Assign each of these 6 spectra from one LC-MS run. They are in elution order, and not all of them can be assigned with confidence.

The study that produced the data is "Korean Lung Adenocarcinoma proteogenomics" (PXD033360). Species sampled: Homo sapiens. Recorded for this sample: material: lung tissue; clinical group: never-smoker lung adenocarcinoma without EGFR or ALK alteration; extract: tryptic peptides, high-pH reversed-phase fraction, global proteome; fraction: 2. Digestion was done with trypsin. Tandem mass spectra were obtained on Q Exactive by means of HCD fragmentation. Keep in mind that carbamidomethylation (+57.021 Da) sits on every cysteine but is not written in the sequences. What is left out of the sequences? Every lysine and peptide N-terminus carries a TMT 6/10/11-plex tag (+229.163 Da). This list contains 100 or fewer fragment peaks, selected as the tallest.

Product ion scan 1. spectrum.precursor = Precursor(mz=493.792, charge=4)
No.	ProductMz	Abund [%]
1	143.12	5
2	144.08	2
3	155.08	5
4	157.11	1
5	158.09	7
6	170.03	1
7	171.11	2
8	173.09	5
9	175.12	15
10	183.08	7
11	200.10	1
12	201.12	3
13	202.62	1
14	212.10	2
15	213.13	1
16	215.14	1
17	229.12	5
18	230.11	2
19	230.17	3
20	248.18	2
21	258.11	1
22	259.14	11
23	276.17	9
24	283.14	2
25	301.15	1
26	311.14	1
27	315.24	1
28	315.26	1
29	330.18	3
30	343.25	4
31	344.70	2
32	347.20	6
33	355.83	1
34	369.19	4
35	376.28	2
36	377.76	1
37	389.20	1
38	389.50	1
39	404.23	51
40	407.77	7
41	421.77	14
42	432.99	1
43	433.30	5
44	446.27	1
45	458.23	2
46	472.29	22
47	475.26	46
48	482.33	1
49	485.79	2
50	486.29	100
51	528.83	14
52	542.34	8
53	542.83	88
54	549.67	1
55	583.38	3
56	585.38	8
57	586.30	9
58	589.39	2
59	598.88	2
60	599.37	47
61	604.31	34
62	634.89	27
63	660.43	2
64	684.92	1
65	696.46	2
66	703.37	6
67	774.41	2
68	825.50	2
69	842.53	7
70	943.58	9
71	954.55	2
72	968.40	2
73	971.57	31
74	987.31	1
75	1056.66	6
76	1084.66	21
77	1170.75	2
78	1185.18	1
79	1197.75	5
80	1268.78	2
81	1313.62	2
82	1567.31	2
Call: RLTLEELLAVEAGATR via the M+1 peak
Match probability: 99%
Chemical formula: C83[13C]4H152N23[15N]O27
From protein: U8 snoRNA-decapping enzyme (NUDT16, Q96DE0)
Protein positions: 114-129
Assigned peaks: 143.12 -> internal AV-CO, 155.08 -> internal AT-H2O, 157.11 -> y1-H2O+, 158.09 -> y1-NH3+, 171.11 -> internal AV, 173.09 -> internal AT, 175.12 -> y1+, 200.10 -> internal AGA, 201.12 -> internal VE-CO, 202.62 -> y4++, 212.10 -> internal GAT-H2O, 215.14 -> internal LT, 229.12 -> internal VE, 230.11 -> internal GAT, 230.17 -> tag ion, 258.11 -> internal EAG, 259.14 -> y2-NH3+, 276.17 -> y2+, 301.15 -> internal AGAT, 330.18 -> y3-NH3+, 347.20 -> y3+, 404.23 -> y4+, 421.77 -> b5++, 458.23 -> y5-NH3+, 475.26 -> y5+, 482.33 -> b2-NH3+, 486.29 -> b6++, 542.83 -> b7++, 583.38 -> b3-NH3+, 586.30 -> y6-H2O+, 599.37 -> b8++, 604.31 -> y6+, 634.89 -> b9++, 696.46 -> b4-NH3+, 703.37 -> y7+, 774.41 -> y8+, 825.50 -> b5-NH3+, 842.53 -> b5+, 943.58 -> a6+, 954.55 -> b6-NH3+, 971.57 -> b6+, 1056.66 -> a7+, 1084.66 -> b7+, 1197.75 -> b8+, 1268.78 -> b9+

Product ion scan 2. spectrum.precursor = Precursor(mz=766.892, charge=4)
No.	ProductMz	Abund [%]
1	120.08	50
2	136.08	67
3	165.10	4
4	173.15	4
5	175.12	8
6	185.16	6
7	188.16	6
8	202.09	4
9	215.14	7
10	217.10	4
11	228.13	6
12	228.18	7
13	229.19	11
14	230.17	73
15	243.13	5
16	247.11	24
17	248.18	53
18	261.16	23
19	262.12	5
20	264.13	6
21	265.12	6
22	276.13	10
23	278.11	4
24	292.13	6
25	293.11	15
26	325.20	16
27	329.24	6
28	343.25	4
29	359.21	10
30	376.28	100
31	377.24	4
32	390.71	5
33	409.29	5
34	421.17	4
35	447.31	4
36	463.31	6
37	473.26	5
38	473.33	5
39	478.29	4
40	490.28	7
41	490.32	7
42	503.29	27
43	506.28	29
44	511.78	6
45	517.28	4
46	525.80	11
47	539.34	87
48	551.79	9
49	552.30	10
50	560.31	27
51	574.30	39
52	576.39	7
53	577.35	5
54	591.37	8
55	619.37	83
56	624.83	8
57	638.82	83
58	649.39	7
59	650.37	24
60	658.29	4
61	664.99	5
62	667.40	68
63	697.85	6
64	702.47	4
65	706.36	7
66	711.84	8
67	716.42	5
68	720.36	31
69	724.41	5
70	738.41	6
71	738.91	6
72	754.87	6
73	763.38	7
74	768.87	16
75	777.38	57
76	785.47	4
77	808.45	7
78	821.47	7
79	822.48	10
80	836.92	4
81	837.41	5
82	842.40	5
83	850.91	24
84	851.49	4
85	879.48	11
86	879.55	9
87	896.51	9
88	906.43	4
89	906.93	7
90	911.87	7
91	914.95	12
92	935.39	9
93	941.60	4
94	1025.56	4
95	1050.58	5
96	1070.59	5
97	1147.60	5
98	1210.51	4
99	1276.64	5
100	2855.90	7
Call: EFIPYM[Oxidation]ANEYNFQYELVQYK via the M+1 peak
Match probability: 50%
Lower-ranked matches: EFIPYM[Oxidation]ANEYNFQ[Deamidated]YELVQYK 35%
The 1 Da shift has two readings: isotope or deamidation.
From protein: UDP-glucose:glycoprotein glucosyltransferase 1 (UGGT1, Q9NYU2)
Protein positions: 1301-1320
Assigned peaks (top candidate): 120.08 -> immonium F, 136.08 -> immonium Y, 230.17 -> tag ion, 359.21 -> b1+, 376.28 -> y1+, 421.17 -> internal QYE, 478.29 -> a2+, 506.28 -> b2+, 539.34 -> y2+, 591.37 -> a3+, 619.37 -> b3+, 649.39 -> y3-H2O+, 667.40 -> y3+, 716.42 -> b4+, 851.49 -> a5+, 879.48 -> b5+, 879.55 -> y5+, 1147.60 -> b8-CH4SO+, 1276.64 -> b9-CH4SO+

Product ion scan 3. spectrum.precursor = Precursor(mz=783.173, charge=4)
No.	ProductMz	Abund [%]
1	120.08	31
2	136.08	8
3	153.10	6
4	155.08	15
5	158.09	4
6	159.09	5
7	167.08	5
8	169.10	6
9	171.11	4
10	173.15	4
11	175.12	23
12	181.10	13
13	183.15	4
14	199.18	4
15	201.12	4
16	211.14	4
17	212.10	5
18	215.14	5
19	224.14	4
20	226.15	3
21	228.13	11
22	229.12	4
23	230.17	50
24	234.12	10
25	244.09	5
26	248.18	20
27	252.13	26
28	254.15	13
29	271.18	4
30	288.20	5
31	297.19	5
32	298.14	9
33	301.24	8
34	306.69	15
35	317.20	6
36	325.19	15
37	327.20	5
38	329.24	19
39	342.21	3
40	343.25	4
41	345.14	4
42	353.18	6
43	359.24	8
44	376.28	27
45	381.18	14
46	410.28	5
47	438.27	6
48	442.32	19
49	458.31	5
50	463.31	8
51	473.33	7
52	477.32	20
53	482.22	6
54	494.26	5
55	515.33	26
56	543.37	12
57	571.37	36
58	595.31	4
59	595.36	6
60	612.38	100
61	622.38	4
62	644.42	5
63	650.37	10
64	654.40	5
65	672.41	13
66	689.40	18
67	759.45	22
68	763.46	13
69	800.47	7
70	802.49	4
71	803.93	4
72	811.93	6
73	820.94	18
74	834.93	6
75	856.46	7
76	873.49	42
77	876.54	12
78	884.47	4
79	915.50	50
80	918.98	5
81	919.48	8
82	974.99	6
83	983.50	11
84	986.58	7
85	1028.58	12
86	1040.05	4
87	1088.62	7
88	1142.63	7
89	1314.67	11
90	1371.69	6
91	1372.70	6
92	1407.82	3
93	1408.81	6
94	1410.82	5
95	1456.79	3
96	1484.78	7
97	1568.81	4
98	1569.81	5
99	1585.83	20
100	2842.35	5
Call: VLETQDLNGDGLM[Oxidation]TPAELINFPGVALR via the M+1 peak
Match probability: 80%
Lower-ranked matches: VLETQDLNGDGLMTP[Oxidation]AELINFPGVALR via the M+1 peak 10%
The site of the modification is ambiguous.
From protein: Cell growth regulator with EF hand domain protein 1 (CGREF1, Q99674)
Protein positions: 122-148
Assigned peaks (top candidate): 120.08 -> immonium F, 155.08 -> internal PG, 158.09 -> y1-NH3+, 169.10 -> internal PA, 171.11 -> internal GL, 175.12 -> y1+, 201.12 -> internal DL-CO, 228.13 -> internal LN, 229.12 -> internal DL, 230.17 -> tag ion, 244.09 -> internal QD, 254.15 -> internal PGV, 271.18 -> y2-NH3+, 288.20 -> y2+, 298.14 -> internal PAE, 301.24 -> a1+, 306.69 -> y6++, 325.19 -> internal PGVA, 329.24 -> b1+, 342.21 -> y3-NH3+, 345.14 -> internal TQD, 359.24 -> y3+, 438.27 -> internal PGVAL, 442.32 -> b2+, 458.31 -> y4+, 515.33 -> y5+, 543.37 -> a3+, 571.37 -> b3+, 595.36 -> y6-NH3+, 612.38 -> y6+, 644.42 -> a4+, 650.37 -> y12++, 654.40 -> b4-H2O+, 672.41 -> b4+, 759.45 -> y7+, 800.47 -> b5+, 856.46 -> y8-NH3+, 873.49 -> y8+, 915.50 -> b6+, 986.58 -> y9+, 1028.58 -> b7+, 1142.63 -> b8+, 1314.67 -> b10+, 1371.69 -> b11+, 1372.70 -> b11+ 13C, 1456.79 -> a12+, 1484.78 -> b12+

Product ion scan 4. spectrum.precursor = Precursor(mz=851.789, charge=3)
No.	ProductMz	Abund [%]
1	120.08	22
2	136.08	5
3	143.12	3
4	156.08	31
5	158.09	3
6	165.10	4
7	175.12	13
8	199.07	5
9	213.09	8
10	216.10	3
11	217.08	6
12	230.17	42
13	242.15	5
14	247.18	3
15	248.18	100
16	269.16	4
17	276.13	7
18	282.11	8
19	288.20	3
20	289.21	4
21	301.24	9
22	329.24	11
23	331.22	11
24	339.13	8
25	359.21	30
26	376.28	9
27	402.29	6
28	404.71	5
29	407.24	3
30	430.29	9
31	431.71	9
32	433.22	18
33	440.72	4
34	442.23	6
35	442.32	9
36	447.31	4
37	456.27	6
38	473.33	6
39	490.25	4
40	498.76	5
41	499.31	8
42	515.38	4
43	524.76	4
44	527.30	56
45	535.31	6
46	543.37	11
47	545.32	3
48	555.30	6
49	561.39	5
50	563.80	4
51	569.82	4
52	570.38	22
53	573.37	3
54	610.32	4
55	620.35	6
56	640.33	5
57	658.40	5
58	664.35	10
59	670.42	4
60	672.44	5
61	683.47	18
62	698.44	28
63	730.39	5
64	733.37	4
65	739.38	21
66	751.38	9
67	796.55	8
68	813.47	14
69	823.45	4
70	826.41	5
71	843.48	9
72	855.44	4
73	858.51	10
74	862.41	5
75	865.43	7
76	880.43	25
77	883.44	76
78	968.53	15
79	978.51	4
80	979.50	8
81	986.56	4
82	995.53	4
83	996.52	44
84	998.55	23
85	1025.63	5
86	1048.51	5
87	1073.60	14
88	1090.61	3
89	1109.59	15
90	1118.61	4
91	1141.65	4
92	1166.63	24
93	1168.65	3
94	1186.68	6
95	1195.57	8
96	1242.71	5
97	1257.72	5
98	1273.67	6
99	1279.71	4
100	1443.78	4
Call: SAFESEVSEVAISQGEVTLALR via the M+2 peak
Match probability: 99%
Chemical formula: C108[13C]4H184N27[15N]O39
From protein: Aldehyde dehydrogenase family 3 member B1 (ALDH3B1, P43353)
Protein positions: 55-76
Assigned peaks: 120.08 -> immonium F, 158.09 -> y1-NH3+, 175.12 -> y1+, 230.17 -> tag ion, 288.20 -> y2+, 289.21 -> a1+, 535.31 -> b3+, 573.37 -> y5+, 664.35 -> b4+, 672.44 -> y6+, 733.37 -> b5-H2O+, 751.38 -> b5+, 858.51 -> y8+, 862.41 -> b6-H2O+, 880.43 -> b6+, 979.50 -> b7+, 986.56 -> y9+, 1048.51 -> b8-H2O+, 1073.60 -> y10+, 1186.68 -> y11+, 1195.57 -> b9+, 1257.72 -> y12+

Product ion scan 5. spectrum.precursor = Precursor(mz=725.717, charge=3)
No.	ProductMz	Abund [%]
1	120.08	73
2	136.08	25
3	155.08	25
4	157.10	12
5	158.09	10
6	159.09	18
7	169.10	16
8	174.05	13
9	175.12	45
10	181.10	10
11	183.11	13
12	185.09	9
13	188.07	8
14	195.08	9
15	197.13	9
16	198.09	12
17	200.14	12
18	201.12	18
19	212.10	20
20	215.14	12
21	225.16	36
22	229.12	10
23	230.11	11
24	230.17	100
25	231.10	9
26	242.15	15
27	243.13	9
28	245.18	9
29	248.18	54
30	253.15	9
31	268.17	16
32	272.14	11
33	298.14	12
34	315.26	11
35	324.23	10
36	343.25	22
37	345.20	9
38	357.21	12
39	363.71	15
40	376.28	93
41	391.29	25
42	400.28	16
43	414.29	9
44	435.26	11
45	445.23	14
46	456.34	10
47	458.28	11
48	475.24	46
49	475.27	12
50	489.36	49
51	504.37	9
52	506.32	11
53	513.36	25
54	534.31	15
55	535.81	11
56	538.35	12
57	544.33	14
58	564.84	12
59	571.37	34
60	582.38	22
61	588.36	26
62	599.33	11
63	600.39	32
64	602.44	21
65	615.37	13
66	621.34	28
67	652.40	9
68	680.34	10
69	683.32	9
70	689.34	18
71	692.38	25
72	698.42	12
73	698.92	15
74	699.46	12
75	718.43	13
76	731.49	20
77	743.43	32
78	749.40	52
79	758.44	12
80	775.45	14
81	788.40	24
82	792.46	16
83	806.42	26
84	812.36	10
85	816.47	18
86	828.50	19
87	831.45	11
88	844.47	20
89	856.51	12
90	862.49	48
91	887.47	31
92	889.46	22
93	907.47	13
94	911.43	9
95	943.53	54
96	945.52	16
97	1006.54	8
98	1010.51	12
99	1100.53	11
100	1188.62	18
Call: GLLSVEDMNVVVVDWNR via the M+1 peak
Match probability: 60%
Lower-ranked matches: GLLSVEDMN[Deamidated]VVVVDWNR 25%
The 1 Da shift has two readings: isotope or deamidation.
From protein: Lipase member H (LIPH, Q8WWY8)
Protein positions: 94-110
Assigned peaks (top candidate): 158.09 -> y1-NH3+, 159.09 -> immonium W, 175.12 -> y1+, 230.17 -> tag ion, 272.14 -> y2-NH3+, 400.28 -> b2+, 475.24 -> y3+, 513.36 -> b3+, 582.38 -> b4-H2O+, 600.39 -> b4+, 689.34 -> y5+, 699.46 -> b5+, 788.40 -> y6+, 828.50 -> b6+, 887.47 -> y7+, 943.53 -> b7+, 1188.62 -> b9+

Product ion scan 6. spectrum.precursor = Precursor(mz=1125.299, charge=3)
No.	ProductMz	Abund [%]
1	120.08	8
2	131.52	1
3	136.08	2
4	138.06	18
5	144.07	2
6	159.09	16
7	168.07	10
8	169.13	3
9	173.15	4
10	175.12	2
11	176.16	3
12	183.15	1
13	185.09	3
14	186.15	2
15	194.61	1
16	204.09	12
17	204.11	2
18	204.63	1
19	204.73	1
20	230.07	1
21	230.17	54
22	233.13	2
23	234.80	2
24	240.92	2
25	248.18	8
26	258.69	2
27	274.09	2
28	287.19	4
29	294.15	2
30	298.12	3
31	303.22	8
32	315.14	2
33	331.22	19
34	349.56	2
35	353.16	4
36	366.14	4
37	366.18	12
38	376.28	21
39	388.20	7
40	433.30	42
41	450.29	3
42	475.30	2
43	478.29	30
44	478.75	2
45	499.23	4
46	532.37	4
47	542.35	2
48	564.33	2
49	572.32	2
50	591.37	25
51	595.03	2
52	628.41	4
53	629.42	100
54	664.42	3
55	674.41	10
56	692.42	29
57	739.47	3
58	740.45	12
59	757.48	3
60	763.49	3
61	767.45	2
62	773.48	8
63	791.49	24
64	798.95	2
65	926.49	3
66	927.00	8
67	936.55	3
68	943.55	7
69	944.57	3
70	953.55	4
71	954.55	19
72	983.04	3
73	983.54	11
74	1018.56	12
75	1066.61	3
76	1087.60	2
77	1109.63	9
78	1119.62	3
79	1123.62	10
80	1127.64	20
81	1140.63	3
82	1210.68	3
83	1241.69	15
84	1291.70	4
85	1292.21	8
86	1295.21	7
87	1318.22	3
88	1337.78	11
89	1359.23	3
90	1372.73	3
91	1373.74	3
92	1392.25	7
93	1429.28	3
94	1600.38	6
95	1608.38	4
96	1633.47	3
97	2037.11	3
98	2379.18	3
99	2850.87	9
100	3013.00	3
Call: TFLTVYWTPERVELAPLPSWQPVGK via the M+1 peak
Match probability: 99%
Chemical formula: C156[13C]8H248N34[15N]2O40
From protein: Intercellular adhesion molecule 1 (ICAM1, P05362)
Protein positions: 105-129
Assigned peaks: 120.08 -> immonium F, 136.08 -> immonium Y, 159.09 -> immonium W, 185.09 -> internal PS, 230.17 -> tag ion, 303.22 -> a1+, 315.14 -> internal WQ, 331.22 -> b1+, 376.28 -> y1+, 433.30 -> y2+, 450.29 -> a2+, 478.29 -> b2+, 499.23 -> internal PSWQ, 532.37 -> y3+, 564.33 -> y8++, 591.37 -> b3+, 629.42 -> y4+, 664.42 -> a4+, 674.41 -> b4-H2O+, 692.42 -> b4+, 740.45 -> y5-NH3+, 757.48 -> y5+, 763.49 -> a5+, 773.48 -> b5-H2O+, 791.49 -> b5+, 926.49 -> b13++, 927.00 -> b13++ 13C, 936.55 -> b6-H2O+, 943.55 -> y6+, 953.55 -> y15++, 954.55 -> b6+, 983.04 -> b14++, 983.54 -> b14++ 13C, 1018.56 -> b15++, 1066.61 -> y17++, 1109.63 -> y8-H2O+, 1123.62 -> b17++, 1127.64 -> y8+, 1140.63 -> b7+, 1241.69 -> b8+, 1291.70 -> y20++, 1292.21 -> y20++ 13C, 1337.78 -> y10+, 1372.73 -> b21++